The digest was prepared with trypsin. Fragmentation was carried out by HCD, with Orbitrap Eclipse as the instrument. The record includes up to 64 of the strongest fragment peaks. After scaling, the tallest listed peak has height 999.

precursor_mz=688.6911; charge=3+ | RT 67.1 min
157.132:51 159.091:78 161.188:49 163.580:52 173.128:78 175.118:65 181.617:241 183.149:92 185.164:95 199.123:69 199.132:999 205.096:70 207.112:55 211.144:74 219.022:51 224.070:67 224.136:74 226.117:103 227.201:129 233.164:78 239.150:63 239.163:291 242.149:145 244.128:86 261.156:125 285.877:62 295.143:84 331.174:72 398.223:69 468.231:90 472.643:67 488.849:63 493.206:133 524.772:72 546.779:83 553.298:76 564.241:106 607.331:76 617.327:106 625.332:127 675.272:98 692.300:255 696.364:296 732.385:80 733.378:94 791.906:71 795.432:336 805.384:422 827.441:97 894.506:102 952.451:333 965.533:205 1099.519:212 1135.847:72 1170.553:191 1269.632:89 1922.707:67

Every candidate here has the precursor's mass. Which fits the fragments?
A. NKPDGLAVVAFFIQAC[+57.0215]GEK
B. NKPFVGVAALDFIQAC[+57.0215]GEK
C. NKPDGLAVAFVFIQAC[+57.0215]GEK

Best fit: A

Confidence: high
Assigned peaks: b2-NH3 226.117, FI-CO internal 233.164, IQ internal 242.149, FI internal 261.156, FF internal 295.143, b8++ 398.223, y4 493.206, PDGLAV internal 553.298, y5 564.241, b6 625.332, y6-NH3 675.272, y6 692.300, b7 696.364, b8 795.432, y7 805.384, b9 894.506, y8 952.451, b10 965.533, y9 1099.519, y10 1170.553, y11 1269.632